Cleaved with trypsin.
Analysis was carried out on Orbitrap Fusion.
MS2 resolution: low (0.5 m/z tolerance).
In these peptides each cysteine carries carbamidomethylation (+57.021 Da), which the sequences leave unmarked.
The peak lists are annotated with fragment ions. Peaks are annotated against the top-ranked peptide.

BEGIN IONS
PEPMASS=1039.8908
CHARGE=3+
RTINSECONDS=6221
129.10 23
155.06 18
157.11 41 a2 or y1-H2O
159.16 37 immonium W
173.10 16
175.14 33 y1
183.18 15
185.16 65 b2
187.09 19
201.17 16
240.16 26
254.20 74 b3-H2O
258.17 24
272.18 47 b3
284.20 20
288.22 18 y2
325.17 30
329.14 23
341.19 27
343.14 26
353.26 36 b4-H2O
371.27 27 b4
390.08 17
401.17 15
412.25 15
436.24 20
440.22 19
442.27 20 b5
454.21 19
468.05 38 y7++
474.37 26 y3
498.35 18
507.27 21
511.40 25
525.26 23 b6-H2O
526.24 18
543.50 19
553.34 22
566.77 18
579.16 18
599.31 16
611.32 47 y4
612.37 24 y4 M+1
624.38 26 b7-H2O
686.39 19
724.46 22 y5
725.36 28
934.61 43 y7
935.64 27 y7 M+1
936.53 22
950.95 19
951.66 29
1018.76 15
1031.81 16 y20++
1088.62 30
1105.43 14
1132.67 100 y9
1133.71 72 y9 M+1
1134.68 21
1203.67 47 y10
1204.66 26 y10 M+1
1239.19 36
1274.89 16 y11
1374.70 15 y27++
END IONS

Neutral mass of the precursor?
The calculation (m/z − 1.00728) × 3 returns 3116.651 Da.

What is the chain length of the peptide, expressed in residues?
Length: 31 residues.

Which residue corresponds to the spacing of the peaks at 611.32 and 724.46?
The separation is 113.14, consistent with leucine or isoleucine (L/I) at residue mass 113.08.

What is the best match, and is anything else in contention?
LASVATVATEIGVVDDGTGSAAPTPIIHWLR 99%

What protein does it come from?
Non-ribosomal peptide synthetase (mps1, Q3L892), residues 1015 to 1045 (shared; other genes: 1).